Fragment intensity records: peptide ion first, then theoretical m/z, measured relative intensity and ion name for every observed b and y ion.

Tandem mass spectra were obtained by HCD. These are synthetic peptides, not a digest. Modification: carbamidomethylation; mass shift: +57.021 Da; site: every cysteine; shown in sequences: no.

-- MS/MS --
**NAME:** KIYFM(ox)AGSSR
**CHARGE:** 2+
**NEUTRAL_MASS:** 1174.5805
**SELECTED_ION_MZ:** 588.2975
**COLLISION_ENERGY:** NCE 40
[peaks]
175.119  600 = y1
242.186  300 = b2
262.151  200 = y2
349.183  50 = y3
386.176  100 = y7^2
405.250  150 = b3
406.204  500 = y4
477.242  1000 = y5
624.277  400 = y6
771.345  450 = y7
934.409  750 = y8
1047.493  200 = y9

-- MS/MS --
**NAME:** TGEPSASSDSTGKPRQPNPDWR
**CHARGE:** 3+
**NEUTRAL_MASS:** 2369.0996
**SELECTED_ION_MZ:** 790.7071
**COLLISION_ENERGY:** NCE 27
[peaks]
159.076  134 = b2
288.119  164 = b3
361.198  478 = y2
385.172  15 = b4
543.241  30 = b6
583.297  90 = y9^2
630.273  15 = b7
675.855  15 = y11^2
769.895  149 = y13^2
827.408  75 = y14^2
870.924  149 = y15^2
914.440  343 = y16^2
949.959  254 = y17^2
993.475  313 = y18^2
1005.462  164 = b20^2
1042.001  1000 = y19^2
1106.522  15 = y20^2
1135.033  15 = y21^2

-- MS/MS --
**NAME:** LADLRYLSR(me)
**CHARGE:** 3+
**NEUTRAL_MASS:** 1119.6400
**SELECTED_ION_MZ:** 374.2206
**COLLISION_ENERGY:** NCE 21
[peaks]
185.128  50 = b2
411.253  390 = y6^2
468.767  680 = y7^2
504.285  1000 = y8^2

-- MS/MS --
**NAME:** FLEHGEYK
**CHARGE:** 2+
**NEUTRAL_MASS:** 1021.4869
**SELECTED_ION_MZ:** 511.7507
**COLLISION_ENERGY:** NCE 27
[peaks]
147.113  170 = y1
261.160  420 = b2
310.176  530 = y2
317.153  70 = y5^2
381.674  190 = y6^2
390.202  60 = b3
438.217  430 = y7^2
439.219  20 = y3
496.240  290 = y4
527.261  80 = b4
584.283  40 = b5
633.299  460 = y5
713.325  440 = b6
762.342  1000 = y6
875.426  200 = y7
876.389  190 = b7

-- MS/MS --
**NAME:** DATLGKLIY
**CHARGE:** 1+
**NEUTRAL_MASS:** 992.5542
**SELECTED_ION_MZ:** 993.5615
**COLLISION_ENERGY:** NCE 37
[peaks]
182.081  10 = y1
187.071  370 = b2
288.119  1000 = b3
295.165  40 = y2
401.203  100 = b4
458.225  170 = b5
536.344  30 = y4
586.320  60 = b6
593.366  10 = y5
699.404  460 = b7
812.488  30 = b8

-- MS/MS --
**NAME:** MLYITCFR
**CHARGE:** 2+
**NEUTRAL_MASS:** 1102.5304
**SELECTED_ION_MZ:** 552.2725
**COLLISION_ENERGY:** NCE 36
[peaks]
175.119  110 = y1
245.132  320 = b2
322.187  50 = y2
408.195  70 = b3
482.218  100 = y3
583.266  640 = y4
696.350  550 = y5
859.413  1000 = y6
972.497  160 = y7